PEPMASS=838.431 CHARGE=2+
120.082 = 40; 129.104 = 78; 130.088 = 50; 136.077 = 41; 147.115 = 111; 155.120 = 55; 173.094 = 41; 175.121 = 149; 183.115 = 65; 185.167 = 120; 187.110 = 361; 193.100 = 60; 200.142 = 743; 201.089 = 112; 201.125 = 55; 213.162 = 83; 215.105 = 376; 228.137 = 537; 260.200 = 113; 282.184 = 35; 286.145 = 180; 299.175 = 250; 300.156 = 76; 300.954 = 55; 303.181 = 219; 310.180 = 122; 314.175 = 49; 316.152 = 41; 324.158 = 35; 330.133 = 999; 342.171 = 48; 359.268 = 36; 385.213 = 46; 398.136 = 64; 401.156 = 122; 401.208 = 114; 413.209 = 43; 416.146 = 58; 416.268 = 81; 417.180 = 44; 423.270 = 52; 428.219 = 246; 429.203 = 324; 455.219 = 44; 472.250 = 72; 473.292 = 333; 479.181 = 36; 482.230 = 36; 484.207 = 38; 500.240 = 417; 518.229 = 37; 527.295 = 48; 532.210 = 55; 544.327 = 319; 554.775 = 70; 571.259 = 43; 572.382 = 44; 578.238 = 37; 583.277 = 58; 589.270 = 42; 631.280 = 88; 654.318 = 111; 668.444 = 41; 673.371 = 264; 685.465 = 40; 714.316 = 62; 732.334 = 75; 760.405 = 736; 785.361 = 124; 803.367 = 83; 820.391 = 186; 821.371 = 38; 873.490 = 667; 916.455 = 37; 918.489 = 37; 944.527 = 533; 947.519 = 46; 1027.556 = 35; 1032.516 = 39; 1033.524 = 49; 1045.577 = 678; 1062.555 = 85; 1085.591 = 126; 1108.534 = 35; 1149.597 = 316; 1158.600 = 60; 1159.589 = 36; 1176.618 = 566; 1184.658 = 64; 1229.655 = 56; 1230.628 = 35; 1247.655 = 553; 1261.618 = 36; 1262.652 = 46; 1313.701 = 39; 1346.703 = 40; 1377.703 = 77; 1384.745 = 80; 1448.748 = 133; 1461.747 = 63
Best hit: DVDVAMTALSEAGIQR (firm)
Modified residues: none
Elemental formula: C69H118N20O26S
Calculated mass: 1674.8247 Da
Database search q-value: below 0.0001
Protein: Malonyl CoA-acyl carrier protein transacylase (C122C_0884, A0A9Q3SWZ6)
Peaks accounted for: int. TA (173.094), y1 (175.121), int. LS-H2O (183.115), a2 (187.110), int. EA (201.089), int. LS (201.125), b2 (215.105), int. DVA (286.145), int. GIQ (299.175), y2 (303.181), int. VDV (314.175), b3 (330.133), int. VDVA (385.213), a4 (401.208), y3 (416.268), b4 (429.203), y4 (473.292), b5-H2O (482.230), b5 (500.240), y5-NH3 (527.295), y5 (544.327), b6 (631.280), y6 (673.371), b7-H2O (714.316), b7 (732.334), y7 (760.405), b8-H2O (785.361), b8 (803.367), y8 (873.490), b9 (916.455), y9 (944.527), y10-H2O (1027.556), y10 (1045.577), y11-H2O (1158.600), y11-NH3 (1159.589), y11 (1176.618), y12-H2O (1229.655), y12-NH3 (1230.628), y12 (1247.655), y14 (1461.747)

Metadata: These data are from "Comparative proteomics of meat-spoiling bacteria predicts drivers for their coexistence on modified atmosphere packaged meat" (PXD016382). Protease for the digest: trypsin. Acquisition details: instrument Q Exactive HF-X, fragmentation HCD.